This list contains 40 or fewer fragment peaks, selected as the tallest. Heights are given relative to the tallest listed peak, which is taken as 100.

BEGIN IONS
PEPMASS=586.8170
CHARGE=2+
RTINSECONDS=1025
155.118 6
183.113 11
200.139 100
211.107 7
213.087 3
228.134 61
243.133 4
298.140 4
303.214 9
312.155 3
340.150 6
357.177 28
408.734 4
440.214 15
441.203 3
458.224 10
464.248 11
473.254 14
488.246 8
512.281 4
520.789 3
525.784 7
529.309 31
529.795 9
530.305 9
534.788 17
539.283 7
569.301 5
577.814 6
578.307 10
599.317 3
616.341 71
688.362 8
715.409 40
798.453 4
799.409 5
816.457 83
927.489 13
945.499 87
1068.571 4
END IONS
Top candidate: NLETVSPERK
ID confidence: confident
Also possible: none found
Formula: C49H85N15O18
Calculated mass: 1171.6197 Da
Intensity explained: 88%
Backbone bonds with an ion: 7 of 9
Measured neutral mass: 1171.619 Da
Order taken from the database: P7-E8, R9-K10
Fragment assignments: y2 +RK (303.214), y4 +PE (529.309), y5 +S (616.341), y6 +V (715.409), y7 +T (816.457), y7²⁺ (408.734), y8 +E (945.499), y8²⁺ (473.254), y9²⁺ +L (529.795), b2 +NL (228.134), b3 +E (357.177), b4 +T (458.224), y4-NH3 (512.281), y5-NH3 (599.317), y7-H2O (798.453), y8-H2O (927.489), y8-H2O²⁺ (464.248), y9-H2O²⁺ (520.789), b2-NH3 (211.107), b3-NH3 (340.150), b4-H2O (440.214), b4-NH3 (441.203), b5-H2O (539.283), a2 (200.139), parent-H2O²⁺ (577.814), parent-NH3²⁺ (578.307), internal LE (243.133)

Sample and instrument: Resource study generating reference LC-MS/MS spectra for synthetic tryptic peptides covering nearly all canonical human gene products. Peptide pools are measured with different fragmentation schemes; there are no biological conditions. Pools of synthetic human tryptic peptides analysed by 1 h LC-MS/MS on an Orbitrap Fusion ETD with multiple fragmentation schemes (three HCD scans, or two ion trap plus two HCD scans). Conditions of this sample: run type: standard. Dissociation method: HCD. No biological sample was used; the peptides were synthesised.